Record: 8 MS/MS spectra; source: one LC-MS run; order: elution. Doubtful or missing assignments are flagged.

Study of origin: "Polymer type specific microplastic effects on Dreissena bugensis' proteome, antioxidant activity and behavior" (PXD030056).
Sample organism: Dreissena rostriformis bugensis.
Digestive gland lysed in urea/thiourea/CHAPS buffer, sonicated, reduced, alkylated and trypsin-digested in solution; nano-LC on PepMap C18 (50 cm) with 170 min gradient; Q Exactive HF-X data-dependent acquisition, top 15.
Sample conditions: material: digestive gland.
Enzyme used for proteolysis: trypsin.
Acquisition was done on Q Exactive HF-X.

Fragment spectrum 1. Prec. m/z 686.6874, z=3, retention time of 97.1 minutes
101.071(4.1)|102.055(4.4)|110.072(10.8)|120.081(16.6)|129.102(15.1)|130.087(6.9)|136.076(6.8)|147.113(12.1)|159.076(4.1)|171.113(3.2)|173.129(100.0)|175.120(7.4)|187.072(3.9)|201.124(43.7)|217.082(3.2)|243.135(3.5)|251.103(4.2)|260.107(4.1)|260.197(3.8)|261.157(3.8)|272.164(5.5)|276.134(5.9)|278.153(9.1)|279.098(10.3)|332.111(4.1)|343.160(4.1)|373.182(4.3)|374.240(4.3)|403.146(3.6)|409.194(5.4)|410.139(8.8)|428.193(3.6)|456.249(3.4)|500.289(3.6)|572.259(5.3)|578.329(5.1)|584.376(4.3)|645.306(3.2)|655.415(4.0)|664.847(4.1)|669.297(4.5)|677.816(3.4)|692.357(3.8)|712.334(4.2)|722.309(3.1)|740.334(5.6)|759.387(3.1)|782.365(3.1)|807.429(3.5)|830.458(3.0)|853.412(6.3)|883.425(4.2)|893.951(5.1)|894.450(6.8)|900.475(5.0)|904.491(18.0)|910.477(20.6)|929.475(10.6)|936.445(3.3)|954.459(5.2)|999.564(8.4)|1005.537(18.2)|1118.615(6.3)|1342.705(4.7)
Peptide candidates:
1. SLASEDISHITPTQGFNIK (prob. 99%)
Monoisotopic mass: 2057.0429 Da; Matched intensity: 62%; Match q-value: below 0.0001
Assigned peaks:
101.071(4.1) imm(Q)|102.055(4.4) imm(E)|110.072(10.8) imm(H)|120.081(16.6) imm(F)|129.102(15.1) y(1)-H2O|130.087(6.9) y(1)-NH3|136.076(6.8) ?|147.113(12.1) y(1)|159.076(4.1) int. AS|171.113(3.2) ?|173.129(100.0) a(2)|175.120(7.4) ?|187.072(3.9) ?|201.124(43.7) b(2)|217.082(3.2) int. SE|243.135(3.5) ?|251.103(4.2) ?|260.107(4.1) ?|260.197(3.8) y(2)|261.157(3.8) y(4)++|272.164(5.5) b(3)|276.134(5.9) ?|278.153(9.1) ?|279.098(10.3) ?|332.111(4.1) int. SED|343.160(4.1) ?|373.182(4.3) ?|374.240(4.3) y(3)|403.146(3.6) int. ASED|409.194(5.4) ?|410.139(8.8) ?|428.193(3.6) ?|456.249(3.4) ?|500.289(3.6) ?|572.259(5.3) ?|578.329(5.1) y(5)|584.376(4.3) ?|645.306(3.2) ?|655.415(4.0) ?|664.847(4.1) ?|669.297(4.5) ?|677.816(3.4) ?|692.357(3.8) ?|712.334(4.2) ?|722.309(3.1) ?|740.334(5.6) ?|759.387(3.1) ?|782.365(3.1) ?|807.429(3.5) y(7)|830.458(3.0) ?|853.412(6.3) ?|883.425(4.2) ?|893.951(5.1) y(16)++|894.450(6.8) y(16)++ isotope|900.475(5.0) ?|904.491(18.0) y(8)|910.477(20.6) ?|929.475(10.6) y(17)++|936.445(3.3) ?|954.459(5.2) ?|999.564(8.4) ?|1005.537(18.2) y(9)|1118.615(6.3) y(10)|1342.705(4.7) y(12)

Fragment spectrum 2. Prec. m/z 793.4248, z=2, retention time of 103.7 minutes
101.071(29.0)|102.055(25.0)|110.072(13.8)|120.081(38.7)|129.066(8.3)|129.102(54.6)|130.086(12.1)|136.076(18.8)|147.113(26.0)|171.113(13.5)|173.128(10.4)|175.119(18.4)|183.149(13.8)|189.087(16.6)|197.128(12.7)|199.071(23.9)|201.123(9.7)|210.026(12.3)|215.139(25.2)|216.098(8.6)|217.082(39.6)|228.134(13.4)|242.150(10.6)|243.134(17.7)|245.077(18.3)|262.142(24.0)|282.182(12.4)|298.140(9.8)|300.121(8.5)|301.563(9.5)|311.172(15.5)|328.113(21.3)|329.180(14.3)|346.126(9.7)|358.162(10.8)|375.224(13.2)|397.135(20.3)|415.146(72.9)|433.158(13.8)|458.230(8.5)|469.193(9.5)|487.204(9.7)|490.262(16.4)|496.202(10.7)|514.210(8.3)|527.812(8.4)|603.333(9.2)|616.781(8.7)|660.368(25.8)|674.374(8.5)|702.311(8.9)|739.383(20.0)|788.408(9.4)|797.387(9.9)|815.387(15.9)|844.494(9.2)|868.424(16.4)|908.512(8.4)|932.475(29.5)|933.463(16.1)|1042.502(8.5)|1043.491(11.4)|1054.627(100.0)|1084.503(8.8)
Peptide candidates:
1. DTESVPLAIGLTNQK (prob. 99%)
Monoisotopic mass: 1584.8359 Da; Matched intensity: 49%; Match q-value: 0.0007
Assigned peaks:
101.071(29.0) imm(Q)|102.055(25.0) imm(E)|110.072(13.8) ?|120.081(38.7) ?|129.066(8.3) ?|129.102(54.6) y(1)-H2O|130.086(12.1) y(1)-NH3|136.076(18.8) ?|147.113(26.0) y(1)|171.113(13.5) ?|173.128(10.4) ?|175.119(18.4) ?|183.149(13.8) ?|189.087(16.6) a(2)|197.128(12.7) ?|199.071(23.9) b(2)-H2O|201.123(9.7) ?|210.026(12.3) ?|215.139(25.2) ?|216.098(8.6) ?|217.082(39.6) b(2)|228.134(13.4) ?|242.150(10.6) int. AIG|243.134(17.7) ?|245.077(18.3) ?|262.142(24.0) ?|282.182(12.4) int. PLA|298.140(9.8) ?|300.121(8.5) ?|301.563(9.5) ?|311.172(15.5) int. LTN-H2O|328.113(21.3) b(3)-H2O|329.180(14.3) int. LTN|346.126(9.7) b(3)|358.162(10.8) ?|375.224(13.2) ?|397.135(20.3) ?|415.146(72.9) b(4)-H2O|433.158(13.8) b(4)|458.230(8.5) ?|469.193(9.5) ?|487.204(9.7) ?|490.262(16.4) y(4)|496.202(10.7) ?|514.210(8.3) b(5)-H2O|527.812(8.4) y(10)++|603.333(9.2) ?|616.781(8.7) ?|660.368(25.8) y(6)|674.374(8.5) ?|702.311(8.9) ?|739.383(20.0) ?|788.408(9.4) ?|797.387(9.9) ?|815.387(15.9) ?|844.494(9.2) y(8)|868.424(16.4) ?|908.512(8.4) ?|932.475(29.5) ?|933.463(16.1) ?|1042.502(8.5) ?|1043.491(11.4) ?|1054.627(100.0) y(10)|1084.503(8.8) ?

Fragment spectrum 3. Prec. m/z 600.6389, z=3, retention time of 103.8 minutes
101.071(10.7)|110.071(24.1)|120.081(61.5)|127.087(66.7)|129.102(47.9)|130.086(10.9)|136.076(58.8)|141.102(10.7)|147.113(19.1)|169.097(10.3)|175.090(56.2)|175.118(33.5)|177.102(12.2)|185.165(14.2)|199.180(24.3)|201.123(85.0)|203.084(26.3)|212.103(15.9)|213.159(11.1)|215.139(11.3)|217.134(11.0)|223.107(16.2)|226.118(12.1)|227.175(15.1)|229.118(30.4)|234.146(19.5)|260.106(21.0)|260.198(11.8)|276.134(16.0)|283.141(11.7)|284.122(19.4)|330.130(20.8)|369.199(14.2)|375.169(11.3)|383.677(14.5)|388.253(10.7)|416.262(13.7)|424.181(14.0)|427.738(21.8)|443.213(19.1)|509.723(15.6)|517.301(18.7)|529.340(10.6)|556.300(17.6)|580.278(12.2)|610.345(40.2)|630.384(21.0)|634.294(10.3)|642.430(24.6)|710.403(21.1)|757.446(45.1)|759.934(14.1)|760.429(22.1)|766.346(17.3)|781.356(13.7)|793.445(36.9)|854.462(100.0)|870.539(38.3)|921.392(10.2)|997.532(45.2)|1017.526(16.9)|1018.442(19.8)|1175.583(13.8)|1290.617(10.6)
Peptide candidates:
1. LLDDVLLPNNNETDSK (prob. 90%)
Monoisotopic mass: 1798.8949 Da; Matched intensity: 17%; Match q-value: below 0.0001
Assigned peaks:
101.071(10.7) ?|110.071(24.1) ?|120.081(61.5) ?|127.087(66.7) ?|129.102(47.9) y(1)-H2O|130.086(10.9) y(1)-NH3|136.076(58.8) ?|141.102(10.7) ?|147.113(19.1) y(1)|169.097(10.3) ?|175.090(56.2) y(3)++|175.118(33.5) ?|177.102(12.2) ?|185.165(14.2) ?|199.180(24.3) a(2)|201.123(85.0) ?|203.084(26.3) ?|212.103(15.9) ?|213.159(11.1) ?|215.139(11.3) ?|217.134(11.0) ?|223.107(16.2) ?|226.118(12.1) ?|227.175(15.1) b(2)|229.118(30.4) ?|234.146(19.5) y(2)|260.106(21.0) ?|260.198(11.8) ?|276.134(16.0) ?|283.141(11.7) ?|284.122(19.4) ?|330.130(20.8) ?|369.199(14.2) ?|375.169(11.3) ?|383.677(14.5) ?|388.253(10.7) ?|416.262(13.7) ?|424.181(14.0) ?|427.738(21.8) ?|443.213(19.1) ?|509.723(15.6) y(9)++|517.301(18.7) ?|529.340(10.6) ?|556.300(17.6) b(5)|580.278(12.2) ?|610.345(40.2) ?|630.384(21.0) ?|634.294(10.3) ?|642.430(24.6) ?|710.403(21.1) ?|757.446(45.1) ?|759.934(14.1) ?|760.429(22.1) ?|766.346(17.3) ?|781.356(13.7) ?|793.445(36.9) ?|854.462(100.0) ?|870.539(38.3) ?|921.392(10.2) y(8)|997.532(45.2) ?|1017.526(16.9) ?|1018.442(19.8) y(9)|1175.583(13.8) ?|1290.617(10.6) ?

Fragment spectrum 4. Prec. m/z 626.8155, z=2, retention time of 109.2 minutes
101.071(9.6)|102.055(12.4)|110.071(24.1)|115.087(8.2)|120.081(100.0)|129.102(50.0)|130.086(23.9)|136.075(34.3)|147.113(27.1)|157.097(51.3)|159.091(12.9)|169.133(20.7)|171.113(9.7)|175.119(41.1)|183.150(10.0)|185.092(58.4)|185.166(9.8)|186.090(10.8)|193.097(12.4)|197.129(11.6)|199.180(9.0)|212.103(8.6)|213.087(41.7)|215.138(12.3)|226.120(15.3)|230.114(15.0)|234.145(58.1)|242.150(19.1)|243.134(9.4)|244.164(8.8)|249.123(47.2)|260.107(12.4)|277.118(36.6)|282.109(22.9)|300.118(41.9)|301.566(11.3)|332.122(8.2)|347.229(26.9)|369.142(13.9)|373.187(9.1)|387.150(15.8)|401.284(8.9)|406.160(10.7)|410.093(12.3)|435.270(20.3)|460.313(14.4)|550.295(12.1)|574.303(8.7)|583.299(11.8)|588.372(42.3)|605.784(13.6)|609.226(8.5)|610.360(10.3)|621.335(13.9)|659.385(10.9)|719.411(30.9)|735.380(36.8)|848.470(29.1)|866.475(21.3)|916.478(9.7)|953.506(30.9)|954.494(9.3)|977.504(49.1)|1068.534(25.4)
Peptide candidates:
1. SPDSFMGALISK (prob. 99%)
Monoisotopic mass: 1251.6169 Da; Matched intensity: 55%; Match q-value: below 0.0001
Assigned peaks:
101.071(9.6) ?|102.055(12.4) ?|110.071(24.1) ?|115.087(8.2) ?|120.081(100.0) imm(F)|129.102(50.0) y(1)-H2O|130.086(23.9) y(1)-NH3|136.075(34.3) ?|147.113(27.1) y(1)|157.097(51.3) a(2)|159.091(12.9) ?|169.133(20.7) ?|171.113(9.7) ?|175.119(41.1) ?|183.150(10.0) ?|185.092(58.4) b(2)|185.166(9.8) ?|186.090(10.8) ?|193.097(12.4) ?|197.129(11.6) ?|199.180(9.0) ?|212.103(8.6) ?|213.087(41.7) int. PD|215.138(12.3) ?|226.120(15.3) ?|230.114(15.0) ?|234.145(58.1) y(2)|242.150(19.1) int. GAL|243.134(9.4) ?|244.164(8.8) ?|249.123(47.2) ?|260.107(12.4) int. MGA|277.118(36.6) ?|282.109(22.9) b(3)-H2O|300.118(41.9) b(3)|301.566(11.3) ?|332.122(8.2) ?|347.229(26.9) y(3)|369.142(13.9) b(4)-H2O|373.187(9.1) int. MGAL|387.150(15.8) b(4)|401.284(8.9) ?|406.160(10.7) ?|410.093(12.3) ?|435.270(20.3) ?|460.313(14.4) y(4)|550.295(12.1) ?|574.303(8.7) ?|583.299(11.8) y(11)++|588.372(42.3) y(6)|605.784(13.6) ?|609.226(8.5) ?|610.360(10.3) ?|621.335(13.9) ?|659.385(10.9) ?|719.411(30.9) y(7)|735.380(36.8) ?|848.470(29.1) y(8)-H2O|866.475(21.3) y(8)|916.478(9.7) ?|953.506(30.9) y(9)|954.494(9.3) ?|977.504(49.1) ?|1068.534(25.4) y(10)
Further peaks fit a co-eluting peptide: FEELNADLFR/2 at m/z 627.31, with y(1) 175.119, b(2) 277.118, b(3) 406.160, y(3) 435.270, y(4) 550.295, y(5) 621.335, y(6) 735.380, y(8) 977.504

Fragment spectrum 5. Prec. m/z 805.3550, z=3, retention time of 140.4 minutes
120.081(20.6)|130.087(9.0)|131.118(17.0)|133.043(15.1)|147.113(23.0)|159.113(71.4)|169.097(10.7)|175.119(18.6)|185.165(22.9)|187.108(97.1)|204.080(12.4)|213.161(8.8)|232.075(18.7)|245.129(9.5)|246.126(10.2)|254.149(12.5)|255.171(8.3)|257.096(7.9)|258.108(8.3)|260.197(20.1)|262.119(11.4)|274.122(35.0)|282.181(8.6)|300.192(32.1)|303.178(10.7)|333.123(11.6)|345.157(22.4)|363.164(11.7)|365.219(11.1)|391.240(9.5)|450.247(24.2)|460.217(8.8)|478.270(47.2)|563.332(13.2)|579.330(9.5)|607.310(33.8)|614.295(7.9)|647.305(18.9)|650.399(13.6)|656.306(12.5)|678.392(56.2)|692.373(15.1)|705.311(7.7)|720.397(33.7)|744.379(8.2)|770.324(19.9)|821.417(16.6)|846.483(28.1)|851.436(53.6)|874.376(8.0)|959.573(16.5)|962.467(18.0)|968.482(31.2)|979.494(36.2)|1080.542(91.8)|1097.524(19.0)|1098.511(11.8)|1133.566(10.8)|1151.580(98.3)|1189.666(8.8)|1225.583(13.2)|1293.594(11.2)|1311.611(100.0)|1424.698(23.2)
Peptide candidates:
1. FNTMPFLFC[+57.0215]GTDNVC[+57.0215]NYASR (prob. 60%)
2. something else (prob. 40%)
Assigned peaks:
120.081(20.6) imm(F)|130.087(9.0) ?|131.118(17.0) ?|133.043(15.1) imm(C(cam))|147.113(23.0) ?|159.113(71.4) ?|169.097(10.7) ?|175.119(18.6) y(1)|185.165(22.9) ?|187.108(97.1) ?|204.080(12.4) ?|213.161(8.8) ?|232.075(18.7) ?|245.129(9.5) y(2)-NH3|246.126(10.2) ?|254.149(12.5) ?|255.171(8.3) ?|257.096(7.9) ?|258.108(8.3) ?|260.197(20.1) ?|262.119(11.4) b(2)|274.122(35.0) ?|282.181(8.6) ?|300.192(32.1) ?|303.178(10.7) ?|333.123(11.6) ?|345.157(22.4) b(3)-H2O|363.164(11.7) b(3)|365.219(11.1) ?|391.240(9.5) ?|450.247(24.2) ?|460.217(8.8) ?|478.270(47.2) ?|563.332(13.2) ?|579.330(9.5) ?|607.310(33.8) ?|614.295(7.9) ?|647.305(18.9) ?|650.399(13.6) ?|656.306(12.5) ?|678.392(56.2) ?|692.373(15.1) ?|705.311(7.7) ?|720.397(33.7) ?|744.379(8.2) ?|770.324(19.9) y(6)|821.417(16.6) ?|846.483(28.1) ?|851.436(53.6) ?|874.376(8.0) ?|959.573(16.5) ?|962.467(18.0) ?|968.482(31.2) ?|979.494(36.2) ?|1080.542(91.8) ?|1097.524(19.0) ?|1098.511(11.8) ?|1133.566(10.8) ?|1151.580(98.3) ?|1189.666(8.8) ?|1225.583(13.2) ?|1293.594(11.2) ?|1311.611(100.0) ?|1424.698(23.2) ?

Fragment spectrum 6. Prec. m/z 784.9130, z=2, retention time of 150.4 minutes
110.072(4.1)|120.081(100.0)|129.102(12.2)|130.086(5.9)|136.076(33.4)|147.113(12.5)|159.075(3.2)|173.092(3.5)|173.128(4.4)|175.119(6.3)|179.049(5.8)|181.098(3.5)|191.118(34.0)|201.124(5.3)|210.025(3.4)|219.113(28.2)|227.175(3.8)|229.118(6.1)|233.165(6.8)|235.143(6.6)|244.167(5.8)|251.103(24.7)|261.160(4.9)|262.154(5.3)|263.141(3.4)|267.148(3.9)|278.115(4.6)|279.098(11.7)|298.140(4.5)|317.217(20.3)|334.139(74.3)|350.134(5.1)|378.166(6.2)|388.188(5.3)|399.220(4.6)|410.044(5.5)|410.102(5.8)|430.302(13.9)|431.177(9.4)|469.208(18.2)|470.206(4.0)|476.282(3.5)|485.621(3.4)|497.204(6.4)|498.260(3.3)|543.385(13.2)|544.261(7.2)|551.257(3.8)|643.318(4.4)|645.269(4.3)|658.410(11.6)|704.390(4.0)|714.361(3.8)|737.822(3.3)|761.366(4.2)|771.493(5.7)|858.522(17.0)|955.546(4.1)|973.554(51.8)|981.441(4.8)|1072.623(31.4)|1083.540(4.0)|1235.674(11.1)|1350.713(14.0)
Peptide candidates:
1. FADYVDSIDLLGLK (prob. 99%)
Monoisotopic mass: 1567.8134 Da; Matched intensity: 81%; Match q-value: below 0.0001
Assigned peaks:
110.072(4.1) ?|120.081(100.0) imm(F)|129.102(12.2) y(1)-H2O|130.086(5.9) y(1)-NH3|136.076(33.4) imm(Y)|147.113(12.5) y(1)|159.075(3.2) ?|173.092(3.5) ?|173.128(4.4) int. SI-CO|175.119(6.3) ?|179.049(5.8) ?|181.098(3.5) ?|191.118(34.0) a(2)|201.124(5.3) int. SI|210.025(3.4) ?|219.113(28.2) b(2)|227.175(3.8) int. LL|229.118(6.1) int. ID|233.165(6.8) ?|235.143(6.6) int. YV-CO|244.167(5.8) ?|251.103(24.7) int. DY-CO|261.160(4.9) ?|262.154(5.3) ?|263.141(3.4) int. YV|267.148(3.9) ?|278.115(4.6) ?|279.098(11.7) int. DY|298.140(4.5) ?|317.217(20.3) y(3)|334.139(74.3) b(3)|350.134(5.1) int. ADY|378.166(6.2) int. DYV|388.188(5.3) ?|399.220(4.6) int. DLLG|410.044(5.5) ?|410.102(5.8) ?|430.302(13.9) y(4)|431.177(9.4) int. DSID|469.208(18.2) a(4)|470.206(4.0) ?|476.282(3.5) ?|485.621(3.4) ?|497.204(6.4) b(4)|498.260(3.3) ?|543.385(13.2) y(5)|544.261(7.2) ?|551.257(3.8) ?|643.318(4.4) ?|645.269(4.3) ?|658.410(11.6) y(6)|704.390(4.0) ?|714.361(3.8) ?|737.822(3.3) ?|761.366(4.2) ?|771.493(5.7) y(7)|858.522(17.0) y(8)|955.546(4.1) y(9)-H2O|973.554(51.8) y(9)|981.441(4.8) ?|1072.623(31.4) y(10)|1083.540(4.0) ?|1235.674(11.1) y(11)|1350.713(14.0) y(12)

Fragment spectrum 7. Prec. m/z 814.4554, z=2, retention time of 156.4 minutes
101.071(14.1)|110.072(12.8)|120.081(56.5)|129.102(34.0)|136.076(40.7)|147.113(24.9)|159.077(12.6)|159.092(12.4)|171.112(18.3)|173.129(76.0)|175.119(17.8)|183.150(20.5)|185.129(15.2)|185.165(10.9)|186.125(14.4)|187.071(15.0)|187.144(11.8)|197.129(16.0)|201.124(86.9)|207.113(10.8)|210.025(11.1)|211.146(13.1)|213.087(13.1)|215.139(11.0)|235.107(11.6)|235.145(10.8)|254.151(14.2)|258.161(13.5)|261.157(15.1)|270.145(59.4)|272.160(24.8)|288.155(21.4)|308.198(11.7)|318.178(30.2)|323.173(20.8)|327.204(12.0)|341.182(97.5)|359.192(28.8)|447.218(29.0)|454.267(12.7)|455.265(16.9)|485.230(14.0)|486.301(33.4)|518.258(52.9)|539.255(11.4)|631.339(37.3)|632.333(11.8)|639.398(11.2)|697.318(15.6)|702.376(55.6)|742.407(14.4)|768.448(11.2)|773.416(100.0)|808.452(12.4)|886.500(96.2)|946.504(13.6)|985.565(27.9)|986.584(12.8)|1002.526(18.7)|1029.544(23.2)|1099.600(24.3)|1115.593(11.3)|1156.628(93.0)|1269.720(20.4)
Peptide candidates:
1. SLSALGNVIAALAEGNK (prob. 99%)
Monoisotopic mass: 1626.8941 Da; Matched intensity: 67%; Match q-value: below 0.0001
Assigned peaks:
101.071(14.1) ?|110.072(12.8) ?|120.081(56.5) ?|129.102(34.0) y(1)-H2O|136.076(40.7) ?|147.113(24.9) y(1)|159.077(12.6) int. SA|159.092(12.4) ?|171.112(18.3) int. LG|173.129(76.0) a(2)|175.119(17.8) ?|183.150(20.5) ?|185.129(15.2) int. AL|185.165(10.9) ?|186.125(14.4) ?|187.071(15.0) int. EG|187.144(11.8) ?|197.129(16.0) ?|201.124(86.9) b(2)|207.113(10.8) ?|210.025(11.1) ?|211.146(13.1) ?|213.087(13.1) ?|215.139(11.0) ?|235.107(11.6) ?|235.145(10.8) ?|254.151(14.2) int. LSA-H2O|258.161(13.5) ?|261.157(15.1) y(2)|270.145(59.4) b(3)-H2O|272.160(24.8) int. LSA|288.155(21.4) b(3)|308.198(11.7) ?|318.178(30.2) y(3)|323.173(20.8) ?|327.204(12.0) int. NVI|341.182(97.5) b(4)-H2O|359.192(28.8) b(4)|447.218(29.0) y(4)|454.267(12.7) b(5)-H2O|455.265(16.9) ?|485.230(14.0) ?|486.301(33.4) ?|518.258(52.9) y(5)|539.255(11.4) ?|631.339(37.3) y(6)|632.333(11.8) ?|639.398(11.2) ?|697.318(15.6) ?|702.376(55.6) y(7)|742.407(14.4) b(8)|768.448(11.2) ?|773.416(100.0) y(8)|808.452(12.4) ?|886.500(96.2) y(9)|946.504(13.6) ?|985.565(27.9) y(10)|986.584(12.8) ?|1002.526(18.7) ?|1029.544(23.2) ?|1099.600(24.3) y(11)|1115.593(11.3) ?|1156.628(93.0) y(12)|1269.720(20.4) y(13)

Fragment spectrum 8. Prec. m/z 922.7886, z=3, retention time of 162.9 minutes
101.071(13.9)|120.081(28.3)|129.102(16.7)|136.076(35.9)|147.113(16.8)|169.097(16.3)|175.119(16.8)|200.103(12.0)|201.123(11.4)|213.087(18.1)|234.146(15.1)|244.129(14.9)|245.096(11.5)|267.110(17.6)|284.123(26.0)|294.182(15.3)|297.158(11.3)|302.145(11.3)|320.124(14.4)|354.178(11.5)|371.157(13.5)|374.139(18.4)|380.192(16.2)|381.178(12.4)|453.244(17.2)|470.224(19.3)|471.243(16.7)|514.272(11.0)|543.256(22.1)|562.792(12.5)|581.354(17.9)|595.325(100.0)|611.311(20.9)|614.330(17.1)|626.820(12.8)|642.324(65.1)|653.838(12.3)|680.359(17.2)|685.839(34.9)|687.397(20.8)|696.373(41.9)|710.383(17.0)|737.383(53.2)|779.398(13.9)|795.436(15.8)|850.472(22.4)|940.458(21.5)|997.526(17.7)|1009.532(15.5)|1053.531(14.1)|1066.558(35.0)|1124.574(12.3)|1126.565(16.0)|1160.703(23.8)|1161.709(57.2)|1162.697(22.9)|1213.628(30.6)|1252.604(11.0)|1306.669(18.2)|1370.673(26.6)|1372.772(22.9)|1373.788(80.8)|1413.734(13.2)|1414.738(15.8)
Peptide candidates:
1. GGGSIVLVSSFAGYTPM[+15.9949]EFLGPYSVSK (prob. 90%)
Monoisotopic mass: 2765.3622 Da; Matched intensity: 26%; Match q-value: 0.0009
Assigned peaks:
101.071(13.9) ?|120.081(28.3) imm(F)|129.102(16.7) y(1)-H2O|136.076(35.9) imm(Y)|147.113(16.8) y(1)|169.097(16.3) ?|175.119(16.8) ?|200.103(12.0) ?|201.123(11.4) ?|213.087(18.1) ?|234.146(15.1) y(2)|244.129(14.9) ?|245.096(11.5) ?|267.110(17.6) ?|284.123(26.0) ?|294.182(15.3) ?|297.158(11.3) ?|302.145(11.3) ?|320.124(14.4) ?|354.178(11.5) b(5)-H2O|371.157(13.5) ?|374.139(18.4) int. PM[+15.9949]E|380.192(16.2) ?|381.178(12.4) ?|453.244(17.2) b(6)-H2O|470.224(19.3) ?|471.243(16.7) ?|514.272(11.0) ?|543.256(22.1) ?|562.792(12.5) ?|581.354(17.9) ?|595.325(100.0) ?|611.311(20.9) ?|614.330(17.1) ?|626.820(12.8) ?|642.324(65.1) ?|653.838(12.3) y(12)-CH4SO++|680.359(17.2) y(6)|685.839(34.9) y(12)++|687.397(20.8) ?|696.373(41.9) ?|710.383(17.0) ?|737.383(53.2) y(7)|779.398(13.9) ?|795.436(15.8) ?|850.472(22.4) y(8)|940.458(21.5) ?|997.526(17.7) y(9)|1009.532(15.5) ?|1053.531(14.1) ?|1066.558(35.0) ?|1124.574(12.3) ?|1126.565(16.0) y(10)|1160.703(23.8) ?|1161.709(57.2) ?|1162.697(22.9) ?|1213.628(30.6) ?|1252.604(11.0) ?|1306.669(18.2) y(12)-CH4SO|1370.673(26.6) y(12)|1372.772(22.9) ?|1373.788(80.8) ?|1413.734(13.2) ?|1414.738(15.8) ?
Further peaks fit a co-eluting peptide: EHLYVPGSGLAQVSLFGDVVTPGFFK/3 at m/z 922.15, with b(2) 267.110, y(2) 294.182, b(3) 380.192, b(4) 543.256, y(5) 595.325, b(5) 642.324, y(6) 696.373, y(7) 795.436, b(9) 940.458, y(9) 1009.532, b(10) 1053.531, y(10) 1066.558, b(11) 1124.574, y(11) 1213.628, y(13) 1413.734